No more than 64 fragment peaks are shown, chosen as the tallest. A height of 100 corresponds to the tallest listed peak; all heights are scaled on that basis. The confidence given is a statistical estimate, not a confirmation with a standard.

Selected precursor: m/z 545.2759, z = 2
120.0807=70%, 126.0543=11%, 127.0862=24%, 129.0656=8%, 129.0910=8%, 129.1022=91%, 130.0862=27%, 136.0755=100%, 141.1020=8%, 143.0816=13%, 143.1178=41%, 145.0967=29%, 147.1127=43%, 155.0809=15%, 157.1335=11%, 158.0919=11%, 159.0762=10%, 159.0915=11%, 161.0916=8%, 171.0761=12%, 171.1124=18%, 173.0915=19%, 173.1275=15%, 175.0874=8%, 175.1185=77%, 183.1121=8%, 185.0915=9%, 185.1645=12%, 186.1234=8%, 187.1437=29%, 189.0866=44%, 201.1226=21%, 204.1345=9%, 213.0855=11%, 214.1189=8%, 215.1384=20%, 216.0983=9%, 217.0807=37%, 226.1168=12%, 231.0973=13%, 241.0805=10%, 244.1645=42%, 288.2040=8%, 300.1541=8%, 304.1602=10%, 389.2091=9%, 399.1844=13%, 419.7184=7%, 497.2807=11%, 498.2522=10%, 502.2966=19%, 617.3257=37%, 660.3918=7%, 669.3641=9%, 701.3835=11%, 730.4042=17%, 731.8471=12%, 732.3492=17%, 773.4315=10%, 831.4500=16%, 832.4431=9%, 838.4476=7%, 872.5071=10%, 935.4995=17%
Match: EETLDLVDR [0.99]
Modified residues: none; Precursor error: +2.1 ppm; Share of listed intensity explained: 17%; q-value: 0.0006; Order taken from the database: V7-D8
Assignments: [(175.1185, "y1"), (617.3257, "y5"), (502.2966, "y4"), (730.4042, "y6"), (831.4500, "y7"), (231.0973, "a2"), (158.0919, "y1-NH3"), (241.0805, "b2-H2O"), (389.2091, "y3"), (300.1541, "y5-H2O++")]

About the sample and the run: The sample under study is from Arabidopsis thaliana. Proteins were proteolysed with trypsin. Acquired on Orbitrap Exploris 480 with HCD.